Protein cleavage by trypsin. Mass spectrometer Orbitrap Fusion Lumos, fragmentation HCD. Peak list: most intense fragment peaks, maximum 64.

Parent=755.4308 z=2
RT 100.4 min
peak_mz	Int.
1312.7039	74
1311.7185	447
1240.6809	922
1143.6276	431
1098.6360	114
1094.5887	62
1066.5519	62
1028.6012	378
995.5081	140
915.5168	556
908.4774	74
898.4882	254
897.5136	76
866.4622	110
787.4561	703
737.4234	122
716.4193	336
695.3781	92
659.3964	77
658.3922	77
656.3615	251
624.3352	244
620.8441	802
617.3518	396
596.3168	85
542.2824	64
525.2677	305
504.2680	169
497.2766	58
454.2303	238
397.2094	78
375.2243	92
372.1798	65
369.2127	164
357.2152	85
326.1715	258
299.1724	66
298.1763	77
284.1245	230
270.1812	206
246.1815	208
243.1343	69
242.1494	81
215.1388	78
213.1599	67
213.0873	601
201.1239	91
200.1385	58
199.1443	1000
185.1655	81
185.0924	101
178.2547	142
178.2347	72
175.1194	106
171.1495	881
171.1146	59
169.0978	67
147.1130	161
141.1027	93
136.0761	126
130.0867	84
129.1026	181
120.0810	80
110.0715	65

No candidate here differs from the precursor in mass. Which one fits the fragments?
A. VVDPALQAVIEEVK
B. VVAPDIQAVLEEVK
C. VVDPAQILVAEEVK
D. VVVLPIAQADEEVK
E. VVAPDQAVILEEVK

B - VVAPDIQAVLEEVK. Count of matched b and y ions: 12 for A, 16 for B, 9 for C, 7 for D and 13 for E.

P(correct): 0.99
Labelled peaks: 147.11 is y1+, 246.18 is y2+, 375.22 is y3+, 504.27 is y4+, 617.35 is y5+, 716.42 is y6+, 787.46 is y7+, 915.52 is y8+, 1028.60 is y9+, 1143.63 is y10+, 1240.68 is y11+, 620.84 is y11++, 1311.72 is y12+, 656.36 is y12++, 199.14 is b2+, 270.18 is b3+, 129.10 is y1-H2O+, 130.09 is y1-NH3+, 357.22 is y3-H2O+, 897.51 is y8-H2O+, 898.49 is y8-NH3+, 171.15 is a2+, 141.10 is int AP-CO, 169.10 is int AP, 171.11 is int VA, 185.09 is int PD-CO, 185.17 is int VL-CO, 213.09 is int PD, 213.16 is int VL, 215.14 is int LE-CO, 242.15 is int IQ, 243.13 is int LE, 284.12 is int APD, 299.17 is int QAV, 326.17 is int PDI, 372.18 is int LEE, 397.21 is int APDI, 454.23 is int PDIQ, 525.27 is int PDIQA, 624.34 is int PDIQAV